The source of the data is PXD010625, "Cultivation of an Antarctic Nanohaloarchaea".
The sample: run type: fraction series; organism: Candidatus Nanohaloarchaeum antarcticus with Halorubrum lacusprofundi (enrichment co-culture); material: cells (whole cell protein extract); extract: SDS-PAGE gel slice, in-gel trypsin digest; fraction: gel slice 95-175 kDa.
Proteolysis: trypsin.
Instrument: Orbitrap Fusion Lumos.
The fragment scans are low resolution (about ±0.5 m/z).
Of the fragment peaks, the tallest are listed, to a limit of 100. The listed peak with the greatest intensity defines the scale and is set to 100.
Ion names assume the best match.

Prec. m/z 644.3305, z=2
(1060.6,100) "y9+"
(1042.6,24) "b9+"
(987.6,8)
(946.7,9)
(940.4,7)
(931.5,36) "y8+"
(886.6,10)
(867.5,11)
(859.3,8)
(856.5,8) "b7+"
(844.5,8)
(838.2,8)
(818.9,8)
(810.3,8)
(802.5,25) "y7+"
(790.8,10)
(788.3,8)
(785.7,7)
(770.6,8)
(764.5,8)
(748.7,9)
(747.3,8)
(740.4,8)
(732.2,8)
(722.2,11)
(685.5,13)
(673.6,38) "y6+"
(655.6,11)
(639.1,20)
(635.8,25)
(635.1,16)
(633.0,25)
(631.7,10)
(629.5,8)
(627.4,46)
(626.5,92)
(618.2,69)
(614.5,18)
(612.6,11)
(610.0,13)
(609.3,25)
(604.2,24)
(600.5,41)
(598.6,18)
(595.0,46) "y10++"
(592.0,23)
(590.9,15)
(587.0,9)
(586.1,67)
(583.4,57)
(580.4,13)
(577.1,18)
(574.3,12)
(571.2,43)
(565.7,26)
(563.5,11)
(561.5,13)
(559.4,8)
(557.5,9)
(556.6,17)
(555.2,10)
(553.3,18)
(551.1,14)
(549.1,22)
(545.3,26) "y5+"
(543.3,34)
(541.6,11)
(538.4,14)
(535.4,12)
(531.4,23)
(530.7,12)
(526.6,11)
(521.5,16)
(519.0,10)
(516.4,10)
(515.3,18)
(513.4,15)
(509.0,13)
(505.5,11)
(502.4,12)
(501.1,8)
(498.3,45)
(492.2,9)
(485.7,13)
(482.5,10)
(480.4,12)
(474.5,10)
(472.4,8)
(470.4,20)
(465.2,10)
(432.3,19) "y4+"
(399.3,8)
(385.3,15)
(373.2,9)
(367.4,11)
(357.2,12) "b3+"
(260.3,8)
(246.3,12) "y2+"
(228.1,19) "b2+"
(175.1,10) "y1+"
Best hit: VQEEEKLGEAR
Confidence: near certain
Modified residues: none | Molecular formula: C53H90N16O21 | Calculated mass: 1286.6466 Da | Matched intensity: 20% | Bonds covered: 9 of 10 | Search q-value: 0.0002 | Precursor neutral mass: 1286.646 Da